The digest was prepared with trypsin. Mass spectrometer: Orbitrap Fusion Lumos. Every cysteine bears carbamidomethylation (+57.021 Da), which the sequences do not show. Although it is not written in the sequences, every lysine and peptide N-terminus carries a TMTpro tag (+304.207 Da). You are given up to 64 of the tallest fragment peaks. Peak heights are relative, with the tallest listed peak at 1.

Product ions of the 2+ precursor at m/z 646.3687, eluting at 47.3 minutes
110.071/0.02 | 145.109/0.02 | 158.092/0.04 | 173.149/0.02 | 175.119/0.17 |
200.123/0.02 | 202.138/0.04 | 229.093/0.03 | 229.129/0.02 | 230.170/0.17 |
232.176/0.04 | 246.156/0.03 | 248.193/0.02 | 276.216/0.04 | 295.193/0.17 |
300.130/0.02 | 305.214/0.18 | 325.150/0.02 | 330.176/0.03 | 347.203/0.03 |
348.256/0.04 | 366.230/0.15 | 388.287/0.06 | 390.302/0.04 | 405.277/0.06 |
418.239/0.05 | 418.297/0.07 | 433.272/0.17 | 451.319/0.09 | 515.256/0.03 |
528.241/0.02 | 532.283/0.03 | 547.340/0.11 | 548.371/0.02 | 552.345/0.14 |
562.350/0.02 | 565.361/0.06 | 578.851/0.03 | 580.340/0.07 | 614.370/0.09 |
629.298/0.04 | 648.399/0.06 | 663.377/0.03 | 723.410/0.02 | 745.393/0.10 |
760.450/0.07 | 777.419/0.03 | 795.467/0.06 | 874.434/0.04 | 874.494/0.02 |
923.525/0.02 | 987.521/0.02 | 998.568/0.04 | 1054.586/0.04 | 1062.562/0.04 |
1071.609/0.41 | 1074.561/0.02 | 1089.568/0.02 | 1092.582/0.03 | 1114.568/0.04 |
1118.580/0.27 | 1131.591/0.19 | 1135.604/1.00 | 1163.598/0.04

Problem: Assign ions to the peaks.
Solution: y1 (175.12); y2 (246.16); y3 (347.20); y4 (418.24); y5 (532.28); y7 (745.39); y8 (874.43); b1 (418.30); b2 (547.34); b4 (760.45); b5 (874.49); y1-NH3 (158.09); y2-NH3 (229.13); y3-NH3 (330.18); y5-NH3 (515.26); y6-NH3 (629.30); a1 (390.30); whole tag (305.21)

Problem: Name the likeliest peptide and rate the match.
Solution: IEVNNATAR, 0.99

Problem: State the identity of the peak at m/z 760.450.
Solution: m/z: 760.450 | Ion: b4 | Description: the first 4 residues (IEVN), charge 1+